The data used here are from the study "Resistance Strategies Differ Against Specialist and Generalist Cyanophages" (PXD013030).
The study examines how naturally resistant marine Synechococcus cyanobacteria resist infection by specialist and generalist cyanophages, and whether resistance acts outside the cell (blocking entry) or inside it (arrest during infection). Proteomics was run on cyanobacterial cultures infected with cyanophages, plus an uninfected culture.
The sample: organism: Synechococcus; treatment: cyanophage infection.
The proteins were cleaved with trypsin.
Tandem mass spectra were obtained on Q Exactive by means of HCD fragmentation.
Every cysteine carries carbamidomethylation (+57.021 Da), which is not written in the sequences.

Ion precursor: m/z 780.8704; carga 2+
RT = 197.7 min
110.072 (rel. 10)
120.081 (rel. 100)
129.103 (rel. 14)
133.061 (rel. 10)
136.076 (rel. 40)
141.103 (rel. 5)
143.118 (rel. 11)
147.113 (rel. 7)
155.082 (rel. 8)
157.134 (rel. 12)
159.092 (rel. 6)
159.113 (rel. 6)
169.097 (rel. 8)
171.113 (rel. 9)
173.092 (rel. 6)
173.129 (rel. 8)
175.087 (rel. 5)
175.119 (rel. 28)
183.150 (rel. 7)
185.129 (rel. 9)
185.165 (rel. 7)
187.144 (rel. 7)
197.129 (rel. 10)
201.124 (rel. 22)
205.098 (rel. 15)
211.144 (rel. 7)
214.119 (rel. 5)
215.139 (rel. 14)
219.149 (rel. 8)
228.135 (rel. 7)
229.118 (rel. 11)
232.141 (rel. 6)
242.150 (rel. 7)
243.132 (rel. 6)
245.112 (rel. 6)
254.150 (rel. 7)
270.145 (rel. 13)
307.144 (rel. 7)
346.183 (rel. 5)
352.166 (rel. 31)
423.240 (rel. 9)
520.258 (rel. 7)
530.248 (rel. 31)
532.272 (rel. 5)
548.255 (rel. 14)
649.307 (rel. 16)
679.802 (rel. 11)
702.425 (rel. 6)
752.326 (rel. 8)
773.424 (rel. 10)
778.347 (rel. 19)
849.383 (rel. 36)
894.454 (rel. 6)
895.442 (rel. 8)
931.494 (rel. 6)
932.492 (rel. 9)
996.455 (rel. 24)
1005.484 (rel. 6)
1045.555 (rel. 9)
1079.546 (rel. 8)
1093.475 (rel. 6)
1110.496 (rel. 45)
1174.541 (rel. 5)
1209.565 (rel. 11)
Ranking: {"FGFVNFAETW(ox)NGR": 0.75, "anything else": 0.25}
Fragment ions:
110.072 (rel. 10) <unknown>
120.081 (rel. 100) <Imm-F>
129.103 (rel. 14) <unknown>
133.061 (rel. 10) <unknown>
136.076 (rel. 40) <unknown>
141.103 (rel. 5) <unknown>
143.118 (rel. 11) <unknown>
147.113 (rel. 7) <unknown>
155.082 (rel. 8) <unknown>
157.134 (rel. 12) <unknown>
159.092 (rel. 6) <Imm-W>
159.113 (rel. 6) <unknown>
169.097 (rel. 8) <unknown>
171.113 (rel. 9) <unknown>
173.092 (rel. 6) <unknown>
173.129 (rel. 8) <unknown>
175.087 (rel. 5) <unknown>
175.119 (rel. 28) <y1>
183.150 (rel. 7) <unknown>
185.129 (rel. 9) <unknown>
185.165 (rel. 7) <unknown>
187.144 (rel. 7) <unknown>
197.129 (rel. 10) <unknown>
201.124 (rel. 22) <unknown>
205.098 (rel. 15) <b2>
211.144 (rel. 7) <unknown>
214.119 (rel. 5) <internal VN>
215.139 (rel. 14) <unknown>
219.149 (rel. 8) <unknown>
228.135 (rel. 7) <unknown>
229.118 (rel. 11) <unknown>
232.141 (rel. 6) <y2>
242.150 (rel. 7) <unknown>
243.132 (rel. 6) <unknown>
245.112 (rel. 6) <unknown>
254.150 (rel. 7) <unknown>
270.145 (rel. 13) <unknown>
307.144 (rel. 7) <unknown>
346.183 (rel. 5) <y3>
352.166 (rel. 31) <b3>
423.240 (rel. 9) <unknown>
520.258 (rel. 7) <unknown>
530.248 (rel. 31) <y4-H2O>
532.272 (rel. 5) <unknown>
548.255 (rel. 14) <y4>
649.307 (rel. 16) <y5>
679.802 (rel. 11) <unknown>
702.425 (rel. 6) <unknown>
752.326 (rel. 8) <unknown>
773.424 (rel. 10) <unknown>
778.347 (rel. 19) <y6>
849.383 (rel. 36) <y7>
894.454 (rel. 6) <unknown>
895.442 (rel. 8) <unknown>
931.494 (rel. 6) <unknown>
932.492 (rel. 9) <unknown>
996.455 (rel. 24) <y8>
1005.484 (rel. 6) <unknown>
1045.555 (rel. 9) <unknown>
1079.546 (rel. 8) <unknown>
1093.475 (rel. 6) <y9-NH3>
1110.496 (rel. 45) <y9>
1174.541 (rel. 5) <unknown>
1209.565 (rel. 11) <y10>